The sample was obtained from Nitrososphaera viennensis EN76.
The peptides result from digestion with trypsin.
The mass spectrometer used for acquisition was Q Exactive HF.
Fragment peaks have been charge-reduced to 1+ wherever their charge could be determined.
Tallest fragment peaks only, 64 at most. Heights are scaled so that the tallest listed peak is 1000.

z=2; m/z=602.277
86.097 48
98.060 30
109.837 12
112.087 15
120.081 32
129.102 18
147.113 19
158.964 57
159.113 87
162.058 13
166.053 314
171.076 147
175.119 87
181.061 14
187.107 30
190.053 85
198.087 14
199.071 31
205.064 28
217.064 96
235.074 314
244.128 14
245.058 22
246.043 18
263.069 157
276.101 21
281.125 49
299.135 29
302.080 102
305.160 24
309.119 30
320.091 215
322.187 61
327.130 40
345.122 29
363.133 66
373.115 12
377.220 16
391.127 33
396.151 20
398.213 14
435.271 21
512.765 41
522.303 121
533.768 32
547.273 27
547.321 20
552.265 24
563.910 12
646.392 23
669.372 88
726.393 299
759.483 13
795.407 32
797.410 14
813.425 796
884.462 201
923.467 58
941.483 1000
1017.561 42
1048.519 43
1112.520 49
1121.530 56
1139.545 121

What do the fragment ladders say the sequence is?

A precursor at m/z 602.277 with charge 2+ means a neutral mass of 1202.539 Da.

y series, read from the C-terminus, beginning at water plus a proton (19.018):
y1 175.119: +156.101 = R
y2 322.187: +147.068 = F
y3 435.271: +113.084 = L/I
y4 522.303: +87.032 = S
y5 669.372: +147.069 = F
y6 726.393: +57.021 = G
y7 813.425: +87.032 = S
y8 884.462: +71.037 = A
y9 941.483: +57.021 = G
Mass difference, last y ion to MH+: 262.06 = a mass that would fit D + M(+15.99), or M + M

b ions read from the N-terminal end; the starting point is a proton (1.007):
b2 263.069: +262.062 = a mass that would fit D + M(+15.99), or M + M
b3 320.091: +57.022 = G
b4 391.127: +71.036 = A

These singly charged ions give only part of the sequence: <gap 262.062>GASGFSLFR. I and L are not distinguished.

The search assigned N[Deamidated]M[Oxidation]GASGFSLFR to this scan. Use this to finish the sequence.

N[Deamidated]M[Oxidation] accounts for the 262.062 gap (calc. 262.062).
Its calculated mass is 1202.539 Da, and the precursor gives 1202.539.

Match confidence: confident
Explained peaks:
Imm-L/I	86.097
Imm-R-NH3	112.087
Imm-F	120.081
y1	175.119
b2-CH4SO	199.071
internal M[Oxidation]G	205.064
a2	235.074
b2-H2O	245.058
b2-NH3	246.043
b2	263.069
internal M[Oxidation]GA	276.101
b3-H2O	302.080
y2-NH3	305.160
b3	320.091
y2	322.187
b4-CH4SO	327.130
a4	363.133
b4-H2O	373.115
b4	391.127
y7-H2O++	398.213
y3	435.271
y4	522.303
y5	669.372
y6	726.393
y7-H2O	795.407
y7	813.425
y8	884.462
y9-H2O	923.467
y9	941.483